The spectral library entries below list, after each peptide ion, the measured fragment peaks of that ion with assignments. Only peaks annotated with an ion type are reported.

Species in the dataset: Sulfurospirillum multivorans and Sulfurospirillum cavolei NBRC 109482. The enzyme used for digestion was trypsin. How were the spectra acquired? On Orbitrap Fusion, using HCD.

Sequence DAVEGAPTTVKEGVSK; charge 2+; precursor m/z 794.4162
1354.686/2.5 [b14]
1302.691/19.2 [y13]
1284.680/3.3 [y13-H2O]
1173.648/30.4 [y12]
1116.627/8.2 [y11]
1045.589/100.0 [y10]
1027.583/4.9 [y10-H2O]
948.537/4.5 [y9]
847.489/5.5 [y8]
785.411/4.7 [p-H2O++]
746.441/5.1 [y7]
736.903/3.0 [y15++]
701.384/9.7 [y14++]
656.362/3.3 [int(PTTVKE)]
651.849/16.0 [y13++]
647.373/11.9 [y6]
642.844/5.3 [y13-H2O++]
587.328/11.7 [y12++]
558.817/4.9 [y11++]
543.241/14.5 [b6]
527.319/2.5 [int(PTTVK)]
525.231/3.8 [b6-H2O]
523.298/22.4 [y10++]
519.278/5.9 [y5]
515.246/8.5 [a6]
472.204/10.8 [b5]
454.194/4.4 [b5-H2O]
444.209/2.3 [a5]
415.182/5.8 [b4]
390.235/5.3 [y4]
357.177/3.2 [int(AVEG)]
300.155/2.5 [int(AVE)]
286.140/32.3 [b3]
258.145/4.3 [a3]
258.108/3.3 [int(EGA)]
234.145/10.2 [y2]
229.118/6.5 [int(VE)]
187.071/27.5 [b2]
171.113/2.4 [int(AV)]
159.076/4.7 [a2]
147.113/3.7 [y1]
129.102/3.6 [y1-H2O]
Probability correct: 99%

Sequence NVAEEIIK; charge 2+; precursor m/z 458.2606
801.475/2.8 [y7]
702.406/63.5 [y6]
684.395/1.4 [y6-H2O]
631.368/12.2 [y5]
613.358/4.4 [y5-H2O]
502.325/8.7 [y4]
484.314/1.9 [y4-H2O]
443.215/21.4 [int(AEEI)]
373.282/7.8 [y3]
372.177/3.8 [int(EEI)]
354.167/1.3 [int(EEI-H2O)]
330.130/28.2 [int(AEE)]
285.156/2.2 [b3]
268.130/1.2 [b3-NH3]
260.197/17.2 [y2]
259.093/2.8 [int(EE)]
243.134/2.6 [int(EI)]
242.187/2.0 [y2-H2O]
215.139/1.9 [int(EI-CO)]
214.119/16.3 [b2]
201.087/10.3 [int(AE)]
197.093/1.5 [b2-NH3]
186.124/100.0 [a2]
173.092/1.8 [int(AE-CO)]
171.113/1.4 [int(VA)]
147.113/14.9 [y1]
143.118/1.4 [int(VA-CO)]
130.087/6.2 [y1-NH3]
129.103/7.6 [y1-H2O]
Probability correct: 99%